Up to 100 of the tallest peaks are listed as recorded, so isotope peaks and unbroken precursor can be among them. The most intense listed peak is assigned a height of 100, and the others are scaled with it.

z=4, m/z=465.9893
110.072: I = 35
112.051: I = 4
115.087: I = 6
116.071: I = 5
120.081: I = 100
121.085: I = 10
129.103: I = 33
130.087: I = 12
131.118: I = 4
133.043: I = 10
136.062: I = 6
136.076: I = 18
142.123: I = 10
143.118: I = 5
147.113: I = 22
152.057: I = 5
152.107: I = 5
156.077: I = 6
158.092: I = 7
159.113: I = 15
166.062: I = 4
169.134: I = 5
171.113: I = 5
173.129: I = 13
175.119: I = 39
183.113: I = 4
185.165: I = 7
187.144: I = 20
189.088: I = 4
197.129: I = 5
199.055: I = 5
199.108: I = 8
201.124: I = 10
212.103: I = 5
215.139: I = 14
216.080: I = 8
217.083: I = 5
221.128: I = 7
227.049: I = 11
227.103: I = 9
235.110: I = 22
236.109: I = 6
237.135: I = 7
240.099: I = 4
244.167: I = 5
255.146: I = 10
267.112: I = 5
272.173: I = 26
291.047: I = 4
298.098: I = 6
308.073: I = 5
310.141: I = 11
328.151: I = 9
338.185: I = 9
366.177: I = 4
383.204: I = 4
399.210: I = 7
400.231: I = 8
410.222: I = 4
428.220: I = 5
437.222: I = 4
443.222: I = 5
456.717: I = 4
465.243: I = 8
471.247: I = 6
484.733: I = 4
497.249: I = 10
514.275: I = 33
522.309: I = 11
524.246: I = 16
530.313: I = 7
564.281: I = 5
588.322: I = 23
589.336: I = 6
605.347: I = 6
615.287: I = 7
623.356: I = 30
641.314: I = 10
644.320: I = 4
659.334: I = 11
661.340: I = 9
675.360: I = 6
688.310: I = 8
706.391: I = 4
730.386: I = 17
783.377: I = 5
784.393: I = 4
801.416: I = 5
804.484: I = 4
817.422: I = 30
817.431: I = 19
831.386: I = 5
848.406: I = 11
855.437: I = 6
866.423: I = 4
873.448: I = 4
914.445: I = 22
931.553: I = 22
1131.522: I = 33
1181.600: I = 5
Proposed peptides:
1. LTPHVHSTPETFNQPR (90%)
Modifications: none; Elemental formula: C82H125N25O25; Monoisotopic mass: 1859.9278 Da; Bond coverage: 7 of 15; Source protein: Uncharacterized protein LOC118275381 (LOC118275381, A0A9R0DDG1); Protein's organism: Spodoptera frugiperda; Measured neutral mass: 1859.928 Da
Peak assignments:
- 120.08: Imm-F
- 175.12: y1
- 110.07: Imm-H
- 514.28: y4
- 272.17: y2
- 187.14: a2
- 215.14: b2
- 310.14: internal TPE-H2O
- 121.09: Imm-F M+1
- 255.15: y2-NH3
- 497.25: y4-NH3
- 661.34: y5
- 328.15: internal TPE
- 400.23: y3
- 530.31: b5-H2O
- 158.09: y1-NH3
- 471.25: internal PHVH
- 855.44: b8-H2O
- 428.22: b8-H2O++
- 197.13: b2-H2O
- 437.22: y7-H2O++
- 644.32: y5-NH3
- 873.45: b8
- 383.20: y3-NH3

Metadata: The study's record names Spodoptera frugiperda and Trichoplusia ni. Sample conditions: strain: Sf21; material: cells; extract: tryptic peptides, high pH reversed-phase prefractionated; method: MaxQuant Andromeda peak list, HCD FTMS. The sample was digested using trypsin. Fragment peaks have been charge-reduced to 1+ wherever their charge could be determined.